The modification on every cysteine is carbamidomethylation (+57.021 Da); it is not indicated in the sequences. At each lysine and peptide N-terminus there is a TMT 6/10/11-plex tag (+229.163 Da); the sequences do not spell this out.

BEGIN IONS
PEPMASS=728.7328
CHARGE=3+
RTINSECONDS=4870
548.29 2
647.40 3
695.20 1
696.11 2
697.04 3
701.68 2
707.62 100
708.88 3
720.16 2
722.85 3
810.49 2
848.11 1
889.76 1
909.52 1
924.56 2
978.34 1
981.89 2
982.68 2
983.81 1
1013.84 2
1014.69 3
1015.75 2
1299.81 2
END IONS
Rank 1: LMEEIM[Oxidation]SEKENK - 0.30; alternatively LM[Oxidation]EEIMSEKENK - 0.30
The peaks do not settle the modification site.
Precursor neutral mass: 2183.177 Da
Peak labels (best match): p-H2O+++ (722.85)

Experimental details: In terms of species, the sample is from Homo sapiens. Recorded for this sample: fraction: 2. Digestion of the proteins employed trypsin. Fragment spectra were generated by CID and measured on Orbitrap Fusion Lumos. The fragment scans are low resolution (about ±0.5 m/z).